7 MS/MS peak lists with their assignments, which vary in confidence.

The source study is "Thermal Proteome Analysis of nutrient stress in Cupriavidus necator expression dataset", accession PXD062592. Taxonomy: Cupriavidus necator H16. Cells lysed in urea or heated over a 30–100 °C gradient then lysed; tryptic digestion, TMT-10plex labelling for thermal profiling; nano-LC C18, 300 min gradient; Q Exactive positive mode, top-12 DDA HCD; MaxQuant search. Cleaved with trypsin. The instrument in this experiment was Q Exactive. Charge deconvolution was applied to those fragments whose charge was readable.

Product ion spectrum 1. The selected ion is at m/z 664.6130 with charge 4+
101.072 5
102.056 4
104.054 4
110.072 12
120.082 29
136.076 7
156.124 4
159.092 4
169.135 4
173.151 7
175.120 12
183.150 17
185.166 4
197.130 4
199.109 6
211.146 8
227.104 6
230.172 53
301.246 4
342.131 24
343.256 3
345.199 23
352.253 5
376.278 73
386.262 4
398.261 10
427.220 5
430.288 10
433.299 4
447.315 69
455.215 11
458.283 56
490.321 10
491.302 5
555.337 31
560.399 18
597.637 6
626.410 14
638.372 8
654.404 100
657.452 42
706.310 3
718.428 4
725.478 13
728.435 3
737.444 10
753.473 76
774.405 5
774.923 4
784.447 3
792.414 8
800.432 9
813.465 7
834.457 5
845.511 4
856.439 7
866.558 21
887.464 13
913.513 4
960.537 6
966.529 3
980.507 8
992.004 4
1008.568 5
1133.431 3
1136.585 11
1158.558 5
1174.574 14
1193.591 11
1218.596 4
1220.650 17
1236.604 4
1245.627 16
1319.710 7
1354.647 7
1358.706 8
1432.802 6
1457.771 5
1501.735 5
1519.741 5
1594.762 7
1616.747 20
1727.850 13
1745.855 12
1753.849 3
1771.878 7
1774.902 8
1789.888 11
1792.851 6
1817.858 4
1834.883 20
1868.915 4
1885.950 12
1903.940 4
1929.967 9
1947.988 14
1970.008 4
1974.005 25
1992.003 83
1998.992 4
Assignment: [TMT6plex]-DLPVVLPEDLVPDGTGNPLAK[TMT6plex] plus a calcium ion in place of two protons (+37.947 Da), site not determined (fairly confident)
Peak labels:
* 169.135 = int. PV-CO
* 183.150 = int. LP-CO
* 197.130 = int. PV
* 211.146 = int. LP
* 230.172 = intact tag
* 345.199 = b(1)
* 376.278 = y(1)
* 430.288 = a(2)
* 447.315 = y(2)
* 458.283 = b(2)
* 555.337 = b(3)
* 560.399 = y(3)
* 626.410 = a(4)
* 654.404 = b(4)
* 657.452 = y(4)
* 725.478 = a(5)
* 753.473 = b(5)
* 866.558 = b(6)
* 1245.627 = b(9)
* 1358.706 = b(10)
* 1457.771 = b(11)
* 1771.878 = y(15)-H2O
* 1789.888 = y(15)
* 1885.950 = y(16)-NH3
* 1998.992 = b(17)

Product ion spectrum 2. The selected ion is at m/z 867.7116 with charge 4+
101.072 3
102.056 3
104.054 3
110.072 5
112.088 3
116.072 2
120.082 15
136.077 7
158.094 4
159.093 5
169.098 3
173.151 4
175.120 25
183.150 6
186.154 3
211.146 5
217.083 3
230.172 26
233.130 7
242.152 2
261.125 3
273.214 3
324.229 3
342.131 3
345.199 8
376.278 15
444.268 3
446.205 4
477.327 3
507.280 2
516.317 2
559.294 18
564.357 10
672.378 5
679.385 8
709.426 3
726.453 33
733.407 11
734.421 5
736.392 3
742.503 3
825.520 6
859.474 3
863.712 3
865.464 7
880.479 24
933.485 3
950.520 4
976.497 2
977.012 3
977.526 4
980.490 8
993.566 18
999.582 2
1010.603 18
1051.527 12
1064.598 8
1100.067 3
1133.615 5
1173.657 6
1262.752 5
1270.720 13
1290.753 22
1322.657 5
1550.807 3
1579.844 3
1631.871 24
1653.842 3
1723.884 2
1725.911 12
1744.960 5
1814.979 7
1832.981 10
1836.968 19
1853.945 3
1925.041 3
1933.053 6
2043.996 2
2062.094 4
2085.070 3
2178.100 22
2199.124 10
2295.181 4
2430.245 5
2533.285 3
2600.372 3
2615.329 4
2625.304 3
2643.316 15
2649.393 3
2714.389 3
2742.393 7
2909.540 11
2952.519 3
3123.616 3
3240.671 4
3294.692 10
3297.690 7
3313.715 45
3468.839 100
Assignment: [TMT6plex]-DVDLFNK[TMT6plex]PEDISVMNPYGQVPILVER and a sodium ion in place of a proton (+21.982 Da), position not fixed by the fragments (fairly confident)
Peak labels:
* 101.072 = immonium Q
* 102.056 = immonium E
* 104.054 = immonium M
* 112.088 = immonium R-NH3
* 120.082 = immonium F
* 136.077 = immonium Y
* 158.094 = y(1)-NH3
* 175.120 = y(1)
* 230.172 = intact tag
* 324.229 = int. PIL
* 345.199 = b(1)
* 444.268 = b(2)
* 446.205 = int. PYGQ
* 516.317 = y(4)
* 559.294 = b(3)
* 672.378 = b(4)
* 709.426 = y(6)-NH3
* 726.453 = y(6)
* 825.520 = y(7)
* 933.485 = b(6)
* 976.497 = y(17)(2+)
* 977.012 = b(13)(2+)
* 993.566 = y(9)-NH3
* 1010.603 = y(9)
* 1173.657 = y(10)
* 1262.752 = a(7)
* 1270.720 = y(11)
* 1290.753 = b(7)
* 1653.842 = b(10)
* 1814.979 = y(16)
* 1836.968 = b(12)-NH3
* 1853.945 = b(12)
* 2178.100 = y(19)
* 2295.181 = b(16)
* 2615.329 = a(19)
* 2625.304 = b(19)-H2O
* 2643.316 = b(19)
* 2649.393 = y(21)
* 2714.389 = a(20)
* 2742.393 = b(20)
* 2909.540 = y(23)
* 2952.519 = b(22)
* 3123.616 = y(25)

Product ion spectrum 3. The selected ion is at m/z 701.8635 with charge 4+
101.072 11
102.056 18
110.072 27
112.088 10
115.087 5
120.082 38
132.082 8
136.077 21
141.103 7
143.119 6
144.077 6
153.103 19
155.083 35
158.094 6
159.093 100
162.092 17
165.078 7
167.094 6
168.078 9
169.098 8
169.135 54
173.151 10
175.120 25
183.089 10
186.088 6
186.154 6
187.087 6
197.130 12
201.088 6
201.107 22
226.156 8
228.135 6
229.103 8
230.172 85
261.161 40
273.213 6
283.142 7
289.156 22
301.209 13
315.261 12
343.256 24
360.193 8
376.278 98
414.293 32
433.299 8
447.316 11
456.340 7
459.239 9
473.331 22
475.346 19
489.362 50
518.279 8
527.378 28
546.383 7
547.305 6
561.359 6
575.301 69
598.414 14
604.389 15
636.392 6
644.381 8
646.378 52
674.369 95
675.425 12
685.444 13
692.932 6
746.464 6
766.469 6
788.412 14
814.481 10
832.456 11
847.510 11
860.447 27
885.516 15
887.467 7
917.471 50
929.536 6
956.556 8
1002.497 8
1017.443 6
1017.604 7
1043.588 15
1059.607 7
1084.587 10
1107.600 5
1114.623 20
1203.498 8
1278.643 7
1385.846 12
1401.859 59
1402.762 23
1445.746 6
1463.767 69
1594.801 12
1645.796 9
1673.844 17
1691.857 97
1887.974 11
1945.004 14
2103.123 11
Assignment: [TMT6plex]-SGGSGVWGPVPMPANAALNDADLK[TMT6plex] plus a sodium ion in place of a proton (+21.982 Da), site not determined (fairly confident)
Peak labels:
* 159.093 = immonium W
* 230.172 = intact tag
* 283.142 = int. PAN
* 376.278 = y(1)
* 489.362 = y(2)
* 518.279 = b(4)
* 547.305 = a(5)
* 575.301 = b(5)
* 604.389 = y(3)
* 646.378 = a(6)
* 674.369 = b(6)
* 675.425 = y(4)
* 832.456 = a(7)
* 860.447 = b(7)
* 887.467 = y(15)-NH3(2+)
* 917.471 = b(8)
* 1278.643 = y(10)-NH3
* 1445.746 = y(12)-H2O
* 1463.767 = y(12)
* 1594.801 = y(13)
* 1673.844 = y(14)-H2O
* 1691.857 = y(14)
* 1887.974 = y(16)
* 1945.004 = y(17)

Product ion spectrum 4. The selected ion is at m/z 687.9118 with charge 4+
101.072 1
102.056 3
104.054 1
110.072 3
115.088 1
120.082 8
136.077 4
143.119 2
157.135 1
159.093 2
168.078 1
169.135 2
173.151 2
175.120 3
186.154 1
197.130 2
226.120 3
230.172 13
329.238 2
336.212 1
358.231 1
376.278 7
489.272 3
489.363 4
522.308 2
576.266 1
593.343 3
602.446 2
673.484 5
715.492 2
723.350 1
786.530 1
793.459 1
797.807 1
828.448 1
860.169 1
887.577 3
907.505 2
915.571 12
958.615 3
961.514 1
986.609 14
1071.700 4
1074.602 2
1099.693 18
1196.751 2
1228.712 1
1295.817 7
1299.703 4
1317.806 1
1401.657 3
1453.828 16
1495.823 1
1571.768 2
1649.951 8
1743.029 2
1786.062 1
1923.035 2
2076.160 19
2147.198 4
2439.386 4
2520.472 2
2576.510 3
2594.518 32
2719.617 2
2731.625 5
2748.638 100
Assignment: [TMT6plex]-QK[TMT6plex]AEALPVPQLSAFDALLK[TMT6plex] plus a sodium ion in place of a proton (+21.982 Da), site not determined (fairly confident)
Peak labels:
* 101.072 = immonium Q
* 102.056 = immonium E
* 120.082 = immonium F
* 230.172 = intact tag
* 358.231 = b(1)
* 376.278 = y(1)
* 489.363 = y(2)
* 602.446 = y(3)
* 673.484 = y(4)
* 715.492 = b(2)
* 786.530 = b(3)
* 797.807 = y(18)(3+)
* 887.577 = a(4)
* 915.571 = b(4)
* 958.615 = a(5)
* 986.609 = b(5)
* 1071.700 = a(6)
* 1099.693 = b(6)
* 1196.751 = b(7)
* 1228.712 = y(9)
* 1295.817 = b(8)
* 1453.828 = y(11)
* 1649.951 = y(13)
* 2076.160 = b(15)
* 2147.198 = b(16)
* 2748.638 = precursor

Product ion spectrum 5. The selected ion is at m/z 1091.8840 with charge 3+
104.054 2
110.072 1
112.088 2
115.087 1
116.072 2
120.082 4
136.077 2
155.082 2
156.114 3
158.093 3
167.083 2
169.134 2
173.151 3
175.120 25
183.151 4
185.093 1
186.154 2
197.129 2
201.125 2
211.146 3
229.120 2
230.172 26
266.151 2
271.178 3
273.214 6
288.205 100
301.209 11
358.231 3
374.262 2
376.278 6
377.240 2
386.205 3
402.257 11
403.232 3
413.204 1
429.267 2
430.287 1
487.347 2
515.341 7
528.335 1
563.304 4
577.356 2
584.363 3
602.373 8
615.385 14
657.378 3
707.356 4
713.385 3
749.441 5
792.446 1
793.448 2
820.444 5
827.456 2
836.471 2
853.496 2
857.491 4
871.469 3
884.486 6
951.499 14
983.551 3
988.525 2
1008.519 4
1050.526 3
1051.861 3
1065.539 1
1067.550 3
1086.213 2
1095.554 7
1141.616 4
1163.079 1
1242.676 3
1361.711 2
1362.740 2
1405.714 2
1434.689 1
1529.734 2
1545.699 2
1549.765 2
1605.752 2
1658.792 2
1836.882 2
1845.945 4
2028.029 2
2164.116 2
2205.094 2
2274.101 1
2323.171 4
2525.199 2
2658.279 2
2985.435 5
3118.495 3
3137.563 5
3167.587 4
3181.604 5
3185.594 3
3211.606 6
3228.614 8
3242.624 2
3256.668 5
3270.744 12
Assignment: [TMT6plex]-ATLSFSDGSPSVELPIYTGTVGPDVIDIR plus a calcium ion in place of two protons (+37.947 Da), site not determined (fairly confident)
Peak labels:
* 112.088 = immonium R-NH3
* 120.082 = immonium F
* 136.077 = immonium Y
* 155.082 = int. GP
* 158.093 = y(1)-NH3
* 167.083 = int. SP-H2O
* 175.120 = y(1)
* 183.151 = int. LP-CO
* 185.093 = int. SP
* 201.125 = int. LS
* 211.146 = int. LP
* 229.120 = int. ID
* 230.172 = intact tag
* 271.178 = y(2)-NH3
* 273.214 = a(1)
* 288.205 = y(2)
* 301.209 = b(1)
* 374.262 = a(2)
* 386.205 = y(3)-NH3
* 402.257 = b(2)
* 403.232 = y(3)
* 487.347 = a(3)
* 515.341 = b(3)
* 584.363 = b(4)-H2O
* 602.373 = b(4)
* 615.385 = y(5)
* 713.385 = y(6)-NH3
* 749.441 = b(5)
* 827.456 = y(7)
* 836.471 = b(6)
* 884.486 = y(8)
* 951.499 = b(7)
* 983.551 = y(9)
* 1008.519 = b(8)
* 1086.213 = precursor-NH3(3+)
* 1095.554 = b(9)
* 1141.616 = y(11)
* 1242.676 = y(12)
* 1405.714 = y(13)
* 1545.699 = b(13)
* 1658.792 = b(14)
* 2323.171 = y(22)
* 2525.199 = y(24)

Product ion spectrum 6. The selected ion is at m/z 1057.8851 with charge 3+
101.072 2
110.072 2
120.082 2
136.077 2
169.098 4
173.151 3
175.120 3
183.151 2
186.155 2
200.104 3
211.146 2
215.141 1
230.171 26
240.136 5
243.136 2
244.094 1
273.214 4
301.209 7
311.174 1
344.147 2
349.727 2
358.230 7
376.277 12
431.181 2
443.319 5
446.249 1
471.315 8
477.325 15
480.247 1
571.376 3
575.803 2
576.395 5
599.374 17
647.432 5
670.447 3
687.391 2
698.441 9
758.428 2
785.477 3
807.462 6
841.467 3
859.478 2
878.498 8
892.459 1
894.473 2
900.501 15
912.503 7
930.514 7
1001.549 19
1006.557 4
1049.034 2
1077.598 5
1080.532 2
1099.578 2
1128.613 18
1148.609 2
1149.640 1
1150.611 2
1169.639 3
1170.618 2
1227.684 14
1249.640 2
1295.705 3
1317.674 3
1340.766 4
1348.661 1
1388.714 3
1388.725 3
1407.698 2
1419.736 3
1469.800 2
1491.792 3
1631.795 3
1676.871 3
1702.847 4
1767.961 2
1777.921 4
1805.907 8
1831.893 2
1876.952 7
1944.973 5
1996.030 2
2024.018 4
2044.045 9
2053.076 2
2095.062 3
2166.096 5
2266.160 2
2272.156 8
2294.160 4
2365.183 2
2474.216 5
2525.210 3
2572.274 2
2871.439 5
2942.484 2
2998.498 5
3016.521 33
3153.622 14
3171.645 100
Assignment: [TMT6plex]-AGLQVSDLDVIEANEAFAAQAC[Carbamidomethyl]AVTK[TMT6plex] with a sodium ion in place of a proton (+21.982 Da); the site is not settled (fairly confident)
Peak labels:
* 101.072 = immonium Q
* 120.082 = immonium F
* 200.104 = int. AQ
* 215.141 = int. IE-CO
* 230.171 = intact tag
* 243.136 = int. IE
* 273.214 = a(1)
* 301.209 = b(1)
* 344.147 = int. DLD
* 358.230 = b(2)
* 376.277 = y(1)
* 431.181 = int. SDLD
* 443.319 = a(3)
* 471.315 = b(3)
* 477.325 = y(2)
* 571.376 = a(4)
* 576.395 = y(3)
* 599.374 = b(4)
* 647.432 = y(4)
* 670.447 = a(5)
* 698.441 = b(5)
* 785.477 = b(6)
* 807.462 = y(5)
* 878.498 = y(6)
* 900.501 = b(7)
* 1006.557 = y(7)
* 1077.598 = y(8)
* 1128.613 = b(9)
* 1227.684 = b(10)
* 1295.705 = y(10)
* 1340.766 = b(11)
* 1469.800 = b(12)
* 1631.795 = y(13)
* 1702.847 = y(14)
* 1777.921 = a(15)
* 1805.907 = b(15)
* 1831.893 = y(15)
* 1876.952 = b(16)
* 1944.973 = y(16)
* 1996.030 = a(17)
* 2024.018 = b(17)
* 2044.045 = y(17)
* 2095.062 = b(18)
* 2166.096 = b(19)
* 2266.160 = a(20)
* 2272.156 = y(19)
* 2294.160 = b(20)
* 2365.183 = b(21)
* 2474.216 = y(21)
* 2525.210 = b(22)
* 2871.439 = y(25)
* 3171.645 = precursor

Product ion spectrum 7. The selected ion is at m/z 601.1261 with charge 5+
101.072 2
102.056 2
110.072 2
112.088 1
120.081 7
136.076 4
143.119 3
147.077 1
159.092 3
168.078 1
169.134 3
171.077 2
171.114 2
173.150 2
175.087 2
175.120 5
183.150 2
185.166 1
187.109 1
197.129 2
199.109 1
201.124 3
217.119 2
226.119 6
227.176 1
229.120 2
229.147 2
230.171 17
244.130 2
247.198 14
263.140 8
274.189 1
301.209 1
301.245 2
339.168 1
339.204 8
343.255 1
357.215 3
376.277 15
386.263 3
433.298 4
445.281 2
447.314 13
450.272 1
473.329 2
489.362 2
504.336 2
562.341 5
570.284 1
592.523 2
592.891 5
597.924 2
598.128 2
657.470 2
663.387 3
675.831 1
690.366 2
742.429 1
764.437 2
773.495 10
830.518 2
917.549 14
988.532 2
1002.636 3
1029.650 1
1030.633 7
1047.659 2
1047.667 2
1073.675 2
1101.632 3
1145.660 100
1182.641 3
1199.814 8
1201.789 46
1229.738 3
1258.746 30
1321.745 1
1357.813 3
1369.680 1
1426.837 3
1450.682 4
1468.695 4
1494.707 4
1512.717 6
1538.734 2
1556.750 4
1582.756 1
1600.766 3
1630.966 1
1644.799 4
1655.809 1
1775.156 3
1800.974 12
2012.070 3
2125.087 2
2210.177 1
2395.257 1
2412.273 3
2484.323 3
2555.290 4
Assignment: none found